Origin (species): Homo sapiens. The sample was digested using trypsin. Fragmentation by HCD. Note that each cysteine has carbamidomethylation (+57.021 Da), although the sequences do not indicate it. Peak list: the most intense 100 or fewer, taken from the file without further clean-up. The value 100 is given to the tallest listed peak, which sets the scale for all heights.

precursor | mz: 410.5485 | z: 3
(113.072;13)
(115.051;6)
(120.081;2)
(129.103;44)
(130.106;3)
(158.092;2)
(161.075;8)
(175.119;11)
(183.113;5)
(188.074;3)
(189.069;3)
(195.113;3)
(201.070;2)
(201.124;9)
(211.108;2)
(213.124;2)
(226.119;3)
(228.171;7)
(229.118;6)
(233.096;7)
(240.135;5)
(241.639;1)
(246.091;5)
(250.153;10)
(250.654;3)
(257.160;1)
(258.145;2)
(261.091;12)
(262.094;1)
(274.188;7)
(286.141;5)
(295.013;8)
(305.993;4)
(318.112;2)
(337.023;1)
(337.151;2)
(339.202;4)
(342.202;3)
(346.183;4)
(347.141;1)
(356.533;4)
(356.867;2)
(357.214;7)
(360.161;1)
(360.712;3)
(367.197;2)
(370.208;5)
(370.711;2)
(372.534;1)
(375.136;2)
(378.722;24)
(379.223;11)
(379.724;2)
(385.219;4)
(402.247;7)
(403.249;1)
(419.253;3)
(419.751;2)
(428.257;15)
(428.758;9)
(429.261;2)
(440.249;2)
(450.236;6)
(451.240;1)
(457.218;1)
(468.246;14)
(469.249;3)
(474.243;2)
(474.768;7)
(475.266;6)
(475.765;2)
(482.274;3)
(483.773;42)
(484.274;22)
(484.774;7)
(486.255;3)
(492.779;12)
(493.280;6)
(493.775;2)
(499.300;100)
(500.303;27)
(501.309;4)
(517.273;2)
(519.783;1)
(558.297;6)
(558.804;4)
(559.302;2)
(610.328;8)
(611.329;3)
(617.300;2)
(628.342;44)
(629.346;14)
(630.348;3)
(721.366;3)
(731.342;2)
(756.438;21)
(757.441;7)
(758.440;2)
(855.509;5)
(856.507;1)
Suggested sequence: GGMEVKEPQVR (firm, 99%)
PTMs: none | Monoisotopic mass: 1228.6234 Da | Cleavages seen: 9 of 10 | Source protein: Diphthine methyltransferase (DPH7, Q9BTV6) | Residues: 52-62 | Taxon: Homo sapiens | Order taken from the database: none
Identified fragments:
175.12,y1
274.19,y2
402.25,y3
499.30,y4
250.15,y4++
628.34,y5
756.44,y6
378.72,y6++
855.51,y7
428.26,y7++
492.78,y8++
558.30,y9++
372.53,y9+++
115.05,b2
246.09,b3
375.14,b4
731.34,b7
158.09,y1-NH3
257.16,y2-NH3
385.22,y3-NH3
482.27,y4-NH3
241.64,y4-NH3++
610.33,y5-H2O
370.21,y6-NH3++
419.25,y7-H2O++
483.77,y8-H2O++
347.14,a4
161.08,int(GM-CO)
189.07,int(GM)
201.12,int(EV-CO)
211.11,int(EV-H2O)
226.12,int(PQ)
228.17,int(VK)
229.12,int(EV)
233.10,int(ME-CO)
240.14,int(KE-H2O)
258.15,int(KE)
261.09,int(ME)
318.11,int(GME)
339.20,int(EVK-H2O)
357.21,int(EVK)
360.16,int(MEV)
486.26,int(EVKE)
250.65,y4++ isotope
262.09,int(ME) isotope
370.71,y6-NH3++ isotope
379.22,y6++ isotope
379.72,y6++ 2nd isotope
403.25,y3 isotope
419.75,y7-H2O++ isotope
428.76,y7++ isotope
429.26,y7++ 2nd isotope
484.27,y8-H2O++ isotope
484.77,y8-H2O++ 2nd isotope
493.28,y8++ isotope
500.30,y4 isotope
501.31,y4 2nd isotope
558.80,y9++ isotope
559.30,y9++ 2nd isotope
611.33,y5-H2O isotope
629.35,y5 isotope
630.35,y5 2nd isotope
757.44,y6 isotope
758.44,y6 2nd isotope
856.51,y7 isotope